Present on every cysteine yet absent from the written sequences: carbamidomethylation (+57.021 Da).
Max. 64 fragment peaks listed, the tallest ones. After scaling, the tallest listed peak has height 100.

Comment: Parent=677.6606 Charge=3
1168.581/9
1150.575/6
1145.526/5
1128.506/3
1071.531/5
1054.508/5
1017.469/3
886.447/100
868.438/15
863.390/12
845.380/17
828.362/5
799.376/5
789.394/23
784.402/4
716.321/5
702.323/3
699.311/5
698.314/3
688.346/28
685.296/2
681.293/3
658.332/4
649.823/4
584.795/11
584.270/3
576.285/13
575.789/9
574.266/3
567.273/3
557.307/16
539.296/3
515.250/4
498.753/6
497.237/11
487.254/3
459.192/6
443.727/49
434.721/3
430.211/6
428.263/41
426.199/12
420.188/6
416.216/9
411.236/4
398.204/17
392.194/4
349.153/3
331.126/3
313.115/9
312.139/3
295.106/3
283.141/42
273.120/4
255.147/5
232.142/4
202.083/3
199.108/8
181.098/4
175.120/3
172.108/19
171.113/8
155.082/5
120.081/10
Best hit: EGSGIASNFPGQPTMEPVGR (0.99)
Mods: none
Formula: C86H135N25O30S
Theoretical neutral mass: 2029.9527 Da
Matched intensity: 86%
Assignments:
120.081	Imm-F
155.082	int PG
171.113	int GI
175.120	y1
181.098	int PT-H2O
199.108	int PT
202.083	int SN
232.142	y2
273.120	int ASN
283.141	int PGQ
313.115	b4-H2O
331.126	b4
349.153	int SNF
411.236	y4-NH3
420.188	int ASNF
426.199	b5-H2O
428.263	y4
430.211	int FPGQ
434.721	y8-H2O^2+
443.727	y8^2+
459.192	int PTME
487.254	a6
497.237	b6-H2O
498.753	y9-H2O^2+
515.250	b6
539.296	y5-H2O
557.307	y5
575.789	y11-H2O^2+
576.285	y11-NH3^2+
584.270	b7-H2O
584.795	y11^2+
658.332	y12^2+
688.346	y6
698.314	b8-H2O
716.321	b8
789.394	y7
845.380	b9-H2O
863.390	b9
868.438	y8-H2O
886.447	y8
1017.469	b11
1054.508	y10-NH3
1071.531	y10
1128.506	b12-NH3
1145.526	b12
1150.575	y11-H2O
1168.581	y11

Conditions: The sample material stems from Homo sapiens. For digestion, trypsin was used. Fragmentation was carried out by HCD.